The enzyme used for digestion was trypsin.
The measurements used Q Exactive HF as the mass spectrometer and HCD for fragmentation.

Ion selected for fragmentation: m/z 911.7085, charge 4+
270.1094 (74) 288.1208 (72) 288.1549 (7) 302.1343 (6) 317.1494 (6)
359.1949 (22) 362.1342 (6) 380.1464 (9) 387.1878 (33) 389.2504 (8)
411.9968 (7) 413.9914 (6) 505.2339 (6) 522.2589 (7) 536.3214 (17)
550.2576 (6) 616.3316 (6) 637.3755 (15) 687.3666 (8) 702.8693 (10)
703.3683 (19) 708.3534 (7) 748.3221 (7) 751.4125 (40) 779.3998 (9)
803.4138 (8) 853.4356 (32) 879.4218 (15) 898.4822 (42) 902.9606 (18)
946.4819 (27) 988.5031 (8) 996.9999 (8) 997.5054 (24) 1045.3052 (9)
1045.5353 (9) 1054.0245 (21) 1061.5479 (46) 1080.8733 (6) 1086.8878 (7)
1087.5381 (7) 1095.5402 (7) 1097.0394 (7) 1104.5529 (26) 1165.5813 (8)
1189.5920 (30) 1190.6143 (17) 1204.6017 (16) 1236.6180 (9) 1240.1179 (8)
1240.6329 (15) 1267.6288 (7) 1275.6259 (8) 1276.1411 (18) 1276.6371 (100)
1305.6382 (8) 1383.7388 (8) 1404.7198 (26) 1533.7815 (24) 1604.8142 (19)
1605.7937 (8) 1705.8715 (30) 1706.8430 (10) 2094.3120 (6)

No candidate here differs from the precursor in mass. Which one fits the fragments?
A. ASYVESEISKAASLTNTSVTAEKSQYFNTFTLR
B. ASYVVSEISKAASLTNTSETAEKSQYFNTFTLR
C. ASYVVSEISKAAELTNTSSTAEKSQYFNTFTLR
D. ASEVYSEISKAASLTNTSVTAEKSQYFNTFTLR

Answer: D, ASEVYSEISKAASLTNTSVTAEKSQYFNTFTLR.

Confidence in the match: 99%
Assignments: 389.2504 -> y_3 | 536.3214 -> y_4 | 637.3755 -> y_5 | 751.4125 -> y_6 | 898.4822 -> y_7 | 1061.5479 -> y_8 | 1189.5920 -> y_9 | 1276.6371 -> y_10 | 1404.7198 -> y_11 | 702.8693 -> y_11²⁺ | 1533.7815 -> y_12 | 1604.8142 -> y_13 | 1705.8715 -> y_14 | 853.4356 -> y_14²⁺ | 902.9606 -> y_15²⁺ | 946.4819 -> y_16²⁺ | 996.9999 -> y_17²⁺ | 1054.0245 -> y_18²⁺ | 1104.5529 -> y_19²⁺ | 1204.6017 -> y_21²⁺ | 803.4138 -> y_21³⁺ | 1240.1179 -> y_22²⁺ | 1275.6259 -> y_23²⁺ | 288.1208 -> b_3 | 387.1878 -> b_4 | 550.2576 -> b_5 | 879.4218 -> b_8 | 1165.5813 -> b_11 | 1236.6180 -> b_12 | 988.5031 -> y_17-NH3²⁺ | 1095.5402 -> y_19-H2O²⁺ | 270.1094 -> b_3-H2O | 748.3221 -> b_7-H2O | 1305.6382 -> b_13-H2O | 359.1949 -> a_4 | 522.2589 -> a_5 | 288.1549 -> internal-TSV | 302.1343 -> internal-TAE | 317.1494 -> internal-TNT | 362.1342 -> internal-YSE-H2O | 380.1464 -> internal-YSE